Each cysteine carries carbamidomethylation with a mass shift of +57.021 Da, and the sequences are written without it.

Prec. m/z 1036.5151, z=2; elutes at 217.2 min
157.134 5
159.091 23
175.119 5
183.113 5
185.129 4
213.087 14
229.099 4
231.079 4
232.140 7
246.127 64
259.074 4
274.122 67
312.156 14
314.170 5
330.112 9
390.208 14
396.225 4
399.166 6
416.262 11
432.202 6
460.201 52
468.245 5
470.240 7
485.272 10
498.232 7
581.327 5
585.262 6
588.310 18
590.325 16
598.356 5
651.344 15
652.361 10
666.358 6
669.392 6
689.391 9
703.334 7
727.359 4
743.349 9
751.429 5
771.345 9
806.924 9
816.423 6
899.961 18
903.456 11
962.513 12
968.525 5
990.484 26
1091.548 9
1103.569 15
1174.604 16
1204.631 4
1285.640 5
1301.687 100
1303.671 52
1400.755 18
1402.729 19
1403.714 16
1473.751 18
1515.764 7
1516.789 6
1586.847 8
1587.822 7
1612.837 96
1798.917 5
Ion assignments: {"175.119": "y1", "232.140": "y2", "390.208": "y4", "590.325": "y6", "689.391": "y7", "962.513": "y9", "1091.548": "y10", "1204.631": "y11", "1301.687": "y12", "651.344": "y12^2", "1400.755": "y13", "1515.764": "y14", "1612.837": "y15", "806.924": "y15^2", "1798.917": "y16", "899.961": "y16^2", "274.122": "b2", "460.201": "b3", "771.345": "b6", "246.127": "a2", "432.202": "a3", "743.349": "a6", "213.087": "int PD", "312.156": "int PDV", "399.166": "int WPD", "498.232": "int WPDV", "159.091": "Imm-W"}
Leading candidate: CLWPDVPLECIVSLGTGR
How sure: 90%
Monoisotopic mass: 2071.0231 Da
Error: -3.6 ppm
Matched intensity: 63%
Backbone bonds with an ion: 13 of 17

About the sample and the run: This sample is of Homo sapiens origin. Conditions of this sample: strain: LoVo. Enzyme: trypsin. The method of fragmentation was HCD.